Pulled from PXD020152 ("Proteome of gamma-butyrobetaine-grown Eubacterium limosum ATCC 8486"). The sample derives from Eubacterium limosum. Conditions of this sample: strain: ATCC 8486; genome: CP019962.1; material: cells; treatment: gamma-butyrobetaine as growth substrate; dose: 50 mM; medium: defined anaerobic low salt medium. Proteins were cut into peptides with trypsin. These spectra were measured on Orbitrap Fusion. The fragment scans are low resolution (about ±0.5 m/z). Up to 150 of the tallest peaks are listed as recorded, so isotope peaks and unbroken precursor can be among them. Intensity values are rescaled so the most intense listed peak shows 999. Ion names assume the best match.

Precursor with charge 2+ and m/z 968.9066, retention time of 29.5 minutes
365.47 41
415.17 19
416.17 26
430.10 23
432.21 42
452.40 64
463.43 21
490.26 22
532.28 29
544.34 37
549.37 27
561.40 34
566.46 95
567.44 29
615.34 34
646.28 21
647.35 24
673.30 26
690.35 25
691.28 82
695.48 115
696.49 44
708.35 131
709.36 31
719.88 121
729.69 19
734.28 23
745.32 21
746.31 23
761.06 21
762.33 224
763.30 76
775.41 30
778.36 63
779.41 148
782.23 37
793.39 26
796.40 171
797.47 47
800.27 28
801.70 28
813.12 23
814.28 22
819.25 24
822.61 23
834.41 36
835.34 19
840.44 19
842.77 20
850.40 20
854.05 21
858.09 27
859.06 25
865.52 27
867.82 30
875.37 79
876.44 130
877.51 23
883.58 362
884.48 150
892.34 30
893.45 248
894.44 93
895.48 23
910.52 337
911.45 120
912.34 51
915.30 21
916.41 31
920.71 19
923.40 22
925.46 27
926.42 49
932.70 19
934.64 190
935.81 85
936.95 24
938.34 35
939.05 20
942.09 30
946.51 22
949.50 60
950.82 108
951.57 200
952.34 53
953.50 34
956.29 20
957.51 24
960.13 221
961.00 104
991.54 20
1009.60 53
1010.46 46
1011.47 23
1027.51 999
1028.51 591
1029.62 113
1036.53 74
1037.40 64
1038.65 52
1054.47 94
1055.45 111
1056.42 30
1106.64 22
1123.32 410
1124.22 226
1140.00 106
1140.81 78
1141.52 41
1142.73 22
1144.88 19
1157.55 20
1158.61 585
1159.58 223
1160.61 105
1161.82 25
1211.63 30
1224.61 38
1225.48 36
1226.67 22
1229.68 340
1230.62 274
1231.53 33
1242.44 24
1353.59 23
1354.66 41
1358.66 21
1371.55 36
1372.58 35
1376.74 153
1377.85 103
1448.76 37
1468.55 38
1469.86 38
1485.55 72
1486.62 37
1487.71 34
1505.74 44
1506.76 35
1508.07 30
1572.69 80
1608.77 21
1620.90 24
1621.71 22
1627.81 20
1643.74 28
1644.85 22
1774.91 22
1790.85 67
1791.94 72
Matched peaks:
| m/z | ion |
|---|---|
| 365.47 | y3+ +AFK |
| 452.40 | y4+ +S |
| 566.46 | y5+ +N |
| 695.48 | y6+ +E |
| 796.40 | y7+ +T |
| 883.58 | y8+ +S |
| 1027.51 | y10+ +GS |
| 1158.61 | y11+ +M |
| 1229.68 | y12+ +A |
| 1376.74 | y13+ +F |
| 1505.74 | y14+ +E |
| 876.44 | y16++ +MD |
| 432.21 | b4+ |
| 561.40 | b5+ +E |
| 708.35 | b6+ +F |
| 779.41 | b7+ +A |
| 910.52 | b8+ +M |
| 1054.47 | b10+ +GS |
| 1141.52 | b11+ +S |
| 1371.55 | b13+ +TE |
| 1572.69 | b15+ +NS |
| 1643.74 | b16+ +A |
| 1790.85 | b17+ +F |
| 549.37 | y5-NH3+ |
| 865.52 | y8-H2O+ |
| 1009.60 | y10-H2O+ |
| 1211.63 | y12-H2O+ |
| 1358.66 | y13-H2O+ |
| 415.17 | b4-NH3+ |
| 544.34 | b5-NH3+ |
| 690.35 | b6-H2O+ |
| 691.28 | b6-NH3+ |
| 762.33 | b7-NH3+ |
| 892.34 | b8-H2O+ |
| 893.45 | b8-NH3+ |
| 949.50 | b9-H2O+ |
| 1036.53 | b10-H2O+ |
| 1224.61 | b12-H2O+ |
| 1353.59 | b13-H2O+ |
| 1354.66 | b13-NH3+ |
| 1468.55 | b14-NH3+ |
| 960.13 | parent-H2O++ |
| 567.44 | y5+ M+1 |
| 696.49 | y6+ M+1 |
| 709.36 | b6+ M+1 |
| 763.30 | b7-NH3+ M+1 |
| 797.47 | y7+ M+1 |
| 884.48 | y8+ M+1 |
| 894.44 | b8-NH3+ M+1 |
| 911.45 | b8+ M+1 |
| 1028.51 | y10+ M+1 |
| 1159.58 | y11+ M+1 |
| 1230.62 | y12+ M+1 |
| 1372.58 | b13+ M+1 |
| 1377.85 | y13+ M+1 |
| 1506.76 | y14+ M+1 |
| 1644.85 | b16+ M+1 |
| 1791.94 | b17+ M+1 |
Proposed sequence: ANMDEFAMGSSTENSAFK, 99%
Mods: none
Monoisotopic mass: 1935.7979 Da
Precursor error: +0.4 ppm
Bond coverage: 14 of 17
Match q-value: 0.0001
Source protein: Glutamyl-tRNA(Gln) amidotransferase subunit A (gatA, A0AAC9QVC8)
Protein's organism: Eubacterium limosum
Residues the ladder does not order: A1-N2, M3-D4, G9-S10